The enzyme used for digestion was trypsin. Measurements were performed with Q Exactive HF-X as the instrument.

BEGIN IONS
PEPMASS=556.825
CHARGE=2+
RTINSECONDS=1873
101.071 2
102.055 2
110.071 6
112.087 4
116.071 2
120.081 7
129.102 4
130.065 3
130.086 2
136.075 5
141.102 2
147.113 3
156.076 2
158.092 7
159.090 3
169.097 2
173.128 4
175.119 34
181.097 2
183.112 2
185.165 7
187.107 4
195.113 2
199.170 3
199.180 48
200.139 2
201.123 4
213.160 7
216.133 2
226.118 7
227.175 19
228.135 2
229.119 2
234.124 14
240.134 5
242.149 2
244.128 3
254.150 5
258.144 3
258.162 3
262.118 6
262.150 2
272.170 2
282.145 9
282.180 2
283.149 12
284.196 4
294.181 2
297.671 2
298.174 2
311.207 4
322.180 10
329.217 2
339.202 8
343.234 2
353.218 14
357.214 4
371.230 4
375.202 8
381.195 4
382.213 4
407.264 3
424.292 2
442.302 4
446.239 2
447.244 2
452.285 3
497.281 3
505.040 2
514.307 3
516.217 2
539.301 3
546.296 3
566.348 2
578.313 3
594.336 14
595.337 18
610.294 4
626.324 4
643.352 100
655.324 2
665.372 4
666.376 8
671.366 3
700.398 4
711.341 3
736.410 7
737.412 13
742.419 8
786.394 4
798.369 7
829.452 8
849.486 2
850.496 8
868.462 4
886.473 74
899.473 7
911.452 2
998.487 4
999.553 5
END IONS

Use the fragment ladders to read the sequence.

For precursor m/z 556.825 and charge 2+: neutral mass 1111.635 Da.

With water plus a proton (19.018) as the starting point, the y ladder from the C-terminus reads:
y1 175.119: +156.101 = R
y2 262.150: +87.031 = S
y 546.296: +284.146 = a gap that could be F + H, or Q + R
y 643.352: +97.056 = P
y 742.419: +99.067 = V
y 829.452: +87.033 = S
y 886.473: +57.021 = G
y 999.553: +113.080 = L/I
From the last y ion up to MH+: 113.09 = L/I

b ions: N-terminus first, starting mass one proton (1.007):
b2 227.175: +226.168 = possibly L/I + L/I
b3 284.196: +57.021 = G
b4 371.230: +87.034 = S

Putting the steps together: LLGSVP[284.146 Da]SR. This is not a full sequence. I and L are not distinguished.

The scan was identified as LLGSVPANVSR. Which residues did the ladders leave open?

The gap of 284.146 is ANV, calculated 284.148.
The peptide's calculated mass is 1111.635 Da.

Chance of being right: 99%
Fragment ions: R-NH3 immonium at 112.087; internal PA-CO at 141.102; y1-NH3 at 158.092; internal PA at 169.097; y1 at 175.119; internal SV at 187.107; a2 at 199.180; internal GSV-H2O at 226.118; b2 at 227.175; internal LGS-H2O at 240.134; internal GSV at 244.128; internal LGS at 258.144; y2 at 262.150; b3 at 284.196; y6++ at 322.180; a4 at 343.234; b4-H2O at 353.218; internal LGSV at 357.214; b4 at 371.230; b5-H2O at 452.285; y5 at 546.296; y6-NH3 at 626.324; y6 at 643.352; y7 at 742.419; y8 at 829.452; y9-H2O at 868.462; y9 at 886.473; y10 at 999.553
Likely interfering peptide: NFLAAPPPQR (2+), giving b2 at 262.118; b3 at 375.202; b4 at 446.239; y4 at 497.281; y5 at 594.336; y6 at 665.372; y7 at 736.410